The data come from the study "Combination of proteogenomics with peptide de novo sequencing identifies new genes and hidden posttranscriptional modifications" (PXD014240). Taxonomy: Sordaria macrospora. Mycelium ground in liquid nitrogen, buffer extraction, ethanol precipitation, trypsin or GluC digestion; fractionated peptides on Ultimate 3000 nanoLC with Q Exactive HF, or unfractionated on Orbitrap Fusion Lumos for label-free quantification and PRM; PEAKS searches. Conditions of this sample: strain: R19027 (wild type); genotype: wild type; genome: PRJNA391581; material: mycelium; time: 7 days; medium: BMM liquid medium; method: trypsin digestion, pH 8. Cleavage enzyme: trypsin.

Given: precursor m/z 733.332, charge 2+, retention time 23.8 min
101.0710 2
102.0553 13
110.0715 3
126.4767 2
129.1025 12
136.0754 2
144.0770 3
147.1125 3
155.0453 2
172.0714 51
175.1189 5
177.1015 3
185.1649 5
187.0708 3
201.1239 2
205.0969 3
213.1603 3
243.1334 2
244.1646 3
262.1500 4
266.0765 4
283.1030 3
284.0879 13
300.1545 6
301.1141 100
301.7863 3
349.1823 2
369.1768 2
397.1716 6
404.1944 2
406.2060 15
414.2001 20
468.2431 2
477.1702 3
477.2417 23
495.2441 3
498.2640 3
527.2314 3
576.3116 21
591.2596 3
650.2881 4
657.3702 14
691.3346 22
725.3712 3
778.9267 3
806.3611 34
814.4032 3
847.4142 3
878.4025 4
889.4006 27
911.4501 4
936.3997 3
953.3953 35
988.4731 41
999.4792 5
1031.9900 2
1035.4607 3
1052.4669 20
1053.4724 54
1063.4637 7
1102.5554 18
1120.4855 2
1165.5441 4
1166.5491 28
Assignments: imm E (102.06) | a2 (144.08) | b2-NH3 (155.05) | b2 (172.07) | y1 (175.12) | internal IV-CO (185.16) | internal GE (187.07) | internal IV (213.16) | internal EI (243.13) | y2 (262.15) | b3-H2O (283.10) | b3-NH3 (284.09) | internal GEI (300.15) | b3 (301.11) | y3 (349.18) | b4-NH3 (397.17) | y4 (406.21) | b4 (414.20) | y5 (477.24) | y6 (576.31) | y7 (691.33) | y8 (806.36) | y9-CH4SO (889.40) | y9 (953.40) | y10-CH4SO (988.47) | y10 (1052.47) | y11 (1165.54)
Candidates: {"NGEIVM(ox)DDVAGSSR": "near certain"}
Modified residues: oxidation on M6
Elemental formula: C57H96N18O25S
Share of listed intensity explained: 68%
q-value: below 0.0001
Protein: Uncharacterized protein (SMACR_02808, A0A8S8ZZA8)
Protein positions: 176-189
Taxon: Sordaria macrospora
Precursor neutral mass: 1464.649 Da
Residues the ladder does not order: N1-G2